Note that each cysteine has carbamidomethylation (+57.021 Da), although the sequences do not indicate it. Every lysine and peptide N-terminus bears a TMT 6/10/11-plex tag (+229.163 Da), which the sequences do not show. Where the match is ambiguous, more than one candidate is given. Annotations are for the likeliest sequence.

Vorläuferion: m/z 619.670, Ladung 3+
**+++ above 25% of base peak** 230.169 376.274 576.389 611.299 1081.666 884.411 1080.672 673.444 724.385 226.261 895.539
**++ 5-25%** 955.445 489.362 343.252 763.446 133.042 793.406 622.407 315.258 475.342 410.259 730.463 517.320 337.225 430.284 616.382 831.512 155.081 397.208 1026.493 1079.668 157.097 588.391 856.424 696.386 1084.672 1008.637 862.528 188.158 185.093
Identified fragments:
ion	m/z
y1+ +K	376.274
y2+ +I	489.362
y3+ +S	576.389
y4+ +P	673.444
y4++	337.225
y5+ +G	730.463
y6+ +T	831.512
b2+ +YW(diox)	611.299
b3+ +L	724.385
b4+ +C	884.411
b5+ +A	955.445
b6+ +A	1026.493
a3+	696.386
a4+	856.424
GP internal	155.081
PS-CO internal	157.097
PS internal	185.093
immonium C(cam)	133.042
cleaved tag	230.169
Top candidate: YW(diox)LCAATGPSIK
Confidence in the match: 0.90
Intensity explained: 59% | Backbone bonds with an ion: 10 of 11 | Residues whose order the peaks leave open: Y1-W2

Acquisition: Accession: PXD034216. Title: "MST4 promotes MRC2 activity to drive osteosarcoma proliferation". Sample from Homo sapiens. Experimental condition: strain: SaOS-2; material: osteosarcoma cells; tmt mix: MST4 overexpression and empty vector control, three replicates each. Protease: trypsin. Fragmentation by HCD; spectra measured on Orbitrap Fusion.